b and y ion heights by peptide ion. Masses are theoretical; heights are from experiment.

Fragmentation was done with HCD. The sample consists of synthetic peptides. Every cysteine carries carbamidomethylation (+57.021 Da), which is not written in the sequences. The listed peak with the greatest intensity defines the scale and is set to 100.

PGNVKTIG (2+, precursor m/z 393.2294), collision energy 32
m/z 155.0815: 48 b2
m/z 189.1234: 37 y2
m/z 269.1244: 100 b3
m/z 290.1711: 25 y3
m/z 299.1714: 26 b6^2
m/z 355.7134: 9 b7^2
m/z 368.1928: 60 b4
m/z 418.2660: 32 y4
m/z 496.2878: 18 b5
m/z 517.3344: 6 y5
m/z 597.3355: 20 b6
m/z 688.3988: 23 y7

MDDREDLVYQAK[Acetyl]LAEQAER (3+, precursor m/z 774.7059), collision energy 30
m/z 175.1190: 17 y1
m/z 304.1616: 10 y2
m/z 375.1987: 12 y3
m/z 408.7141: 1 y7^2
m/z 438.1818: 2 b7^2
m/z 493.7669: 6 y8^2
m/z 503.2572: 20 y4
m/z 529.2855: 1 y9^2
m/z 569.2477: 2 b9^2
m/z 632.2998: 39 y5
m/z 668.7955: 5 b11^2
m/z 674.8464: 2 y11^2
m/z 703.3369: 100 y6
m/z 753.8483: 2 b12^2
m/z 762.2723: 16 b6
m/z 816.4210: 90 y7
m/z 875.3564: 33 b7
m/z 974.4247: 73 b8
m/z 986.5266: 43 y8
m/z 1057.5636: 49 y9
m/z 1137.4882: 28 b9
m/z 1185.6222: 12 y10
m/z 1265.5466: 15 b10
m/z 1336.5837: 14 b11
m/z 1348.6855: 7 y11
m/z 1506.6893: 5 b12

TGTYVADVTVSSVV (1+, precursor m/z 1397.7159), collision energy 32
m/z 260.1241: 41 b3
m/z 423.1874: 38 b4
m/z 522.2559: 81 b5
m/z 593.2930: 50 b6
m/z 708.3199: 100 b7
m/z 807.3883: 35 b8

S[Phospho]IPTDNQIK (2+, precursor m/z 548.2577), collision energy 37
m/z 147.1128: 28 y1
m/z 260.1969: 11 y2
m/z 281.0897: 2 b2
m/z 388.2554: 4 y3
m/z 408.2165: 100 y7^2
m/z 502.2984: 22 y4
m/z 617.3253: 36 y5
m/z 718.3730: 88 y6
m/z 815.4258: 86 y7

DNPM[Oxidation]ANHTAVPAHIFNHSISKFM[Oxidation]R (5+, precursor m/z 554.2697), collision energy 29
m/z 175.1190: 13 y1
m/z 230.0771: 72 b2
m/z 342.6785: 8 y5^2
m/z 379.1941: 5 y9^3
m/z 399.2206: 10 y6^2
m/z 442.7366: 15 y7^2
m/z 465.9116: 8 y11^3
m/z 469.2228: 21 y3
m/z 511.2660: 15 y8^2
m/z 511.5979: 38 y12^3
m/z 567.6278: 82 y14^3
m/z 568.2875: 64 y9^2
m/z 597.3177: 18 y4
m/z 600.6506: 10 y15^3
m/z 624.3297: 13 y16^3
m/z 641.8217: 56 y10^2
m/z 658.0123: 15 y17^3
m/z 684.3497: 56 y5
m/z 695.3304: 8 b19^3
m/z 698.3637: 67 y11^2
m/z 724.3411: 5 b20^3
m/z 765.3919: 10 y20^3
m/z 766.8932: 28 y12^2
m/z 797.4338: 26 y6
m/z 802.4117: 15 y13^2
m/z 814.4037: 5 y21^3
m/z 850.9381: 100 y14^2
m/z 884.4658: 15 y7
m/z 900.4724: 13 y15^2
m/z 935.9909: 8 y16^2
m/z 1021.5248: 5 y8

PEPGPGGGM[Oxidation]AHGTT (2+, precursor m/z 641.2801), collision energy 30
m/z 227.1026: 23 b2
m/z 381.1768: 2 b4
m/z 415.1936: 2 y4
m/z 451.1953: 16 y10^2
m/z 479.7060: 7 y11^2
m/z 502.7164: 2 b11^2
m/z 528.2324: 100 y12^2
m/z 581.7509: 2 b13^2
m/z 592.7537: 2 y13^2
m/z 747.3090: 2 y8
m/z 804.3305: 3 y9
m/z 901.3832: 6 y10
m/z 958.4047: 5 y11
m/z 1055.4575: 19 y12

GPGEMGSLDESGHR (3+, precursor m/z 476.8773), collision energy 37
m/z 155.0815: 33 b2
m/z 156.5926: 4 y2^2
m/z 175.1190: 52 y1
m/z 185.1033: 2 y3^2
m/z 212.1030: 16 b3
m/z 228.6193: 11 y4^2
m/z 312.1779: 8 y2
m/z 341.1456: 15 b4
m/z 369.1993: 32 y3
m/z 407.1961: 3 y7^2
m/z 456.2314: 80 y4
m/z 472.1860: 3 b5
m/z 479.2229: 7 y9^2
m/z 585.2739: 62 y5
m/z 700.3009: 100 y6
m/z 813.3849: 25 y7
m/z 900.4170: 19 y8
m/z 957.4385: 52 y9
m/z 1088.4789: 9 y10

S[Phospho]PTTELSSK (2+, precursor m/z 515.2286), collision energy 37
m/z 147.1128: 95 y1
m/z 234.1448: 86 y2
m/z 265.0584: 16 b2
m/z 321.1768: 88 y3
m/z 431.7295: 9 y8^2
m/z 434.2609: 69 y4
m/z 563.3035: 62 y5
m/z 664.3512: 100 y6
m/z 765.3989: 31 y7
m/z 862.4517: 11 y8

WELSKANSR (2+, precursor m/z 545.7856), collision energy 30
m/z 175.1190: 19 y1
m/z 262.1510: 4 y2
m/z 288.1666: 3 y5^2
m/z 316.1292: 81 b2
m/z 331.6826: 8 y6^2
m/z 376.1939: 9 y3
m/z 388.2247: 49 y7^2
m/z 429.2133: 13 b3
m/z 447.2310: 41 y4
m/z 452.7460: 33 y8^2
m/z 516.2453: 3 b4
m/z 575.3260: 23 y5
m/z 644.3402: 4 b5
m/z 662.3580: 69 y6
m/z 715.3774: 2 b6
m/z 775.4421: 100 y7
m/z 904.4847: 27 y8